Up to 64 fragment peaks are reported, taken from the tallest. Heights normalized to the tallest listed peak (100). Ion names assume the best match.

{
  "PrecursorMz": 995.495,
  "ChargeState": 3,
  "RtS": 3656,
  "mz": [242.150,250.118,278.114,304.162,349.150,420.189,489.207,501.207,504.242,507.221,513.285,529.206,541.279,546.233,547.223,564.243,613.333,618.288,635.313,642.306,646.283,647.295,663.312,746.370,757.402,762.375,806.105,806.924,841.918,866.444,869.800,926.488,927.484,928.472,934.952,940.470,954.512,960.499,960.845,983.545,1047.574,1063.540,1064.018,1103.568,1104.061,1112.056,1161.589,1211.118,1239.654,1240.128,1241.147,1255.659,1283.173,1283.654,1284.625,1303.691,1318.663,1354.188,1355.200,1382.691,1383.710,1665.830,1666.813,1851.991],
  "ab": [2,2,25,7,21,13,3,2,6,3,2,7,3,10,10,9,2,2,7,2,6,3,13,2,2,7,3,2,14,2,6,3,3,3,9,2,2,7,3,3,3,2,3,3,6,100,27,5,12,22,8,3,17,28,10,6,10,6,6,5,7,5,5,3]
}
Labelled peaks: 304.16 y2 +ER; 504.24 y4 +AE; 746.37 y6 +LE; 841.92 y14++; 934.95 y15++ +W; 1063.54 y18++ +GSL; 1112.06 y19++ +P; 1161.59 y20++ +V; 1211.12 y21++ +V; 1239.65 y22++ +G; 1283.17 y23++ +S; 1318.66 y24++ +A; 1354.19 y25++ +A; 1382.69 y26++ +G; 278.11 b2 +(+57.02)-YG; 349.15 b3 +A; 420.19 b4 +A; 507.22 b5 +S; 564.24 b6 +G; 663.31 b7 +V; 762.38 b8 +V; 1241.15 b23++; 1383.71 y11-H2O; 1665.83 y14-NH3; 489.21 b5-H2O; 546.23 b6-H2O; 1284.63 b13-H2O; 250.12 a2; 635.31 a7; 242.15 int. QL; 541.28 int. PGSLW
Best match: (+57.02)-YGAASGVVPGSLWPSPEQLRELEAEER
Assignment confidence: 0.90
Theoretical neutral mass: 2983.4676 Da
Cleavages seen: 14 of 26
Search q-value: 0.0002
Source protein: Large ribosomal subunit protein mL64 (GADD45GIP1, Q8TAE8)
Species: Homo sapiens
Precursor neutral mass: 2983.463 Da

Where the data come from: Sampled organism(s): Homo sapiens. Experimental condition: strain: HEK293T; material: cells; treatment: paclitaxel (mitotic arrest); time: mitosis; medium: DMEM with 10% fetal bovine serum; extract: anti-FLAG immunoprecipitation, in-gel digest. Digestion enzyme: trypsin. MS2 spectra: HCD, acquired on Q Exactive HF.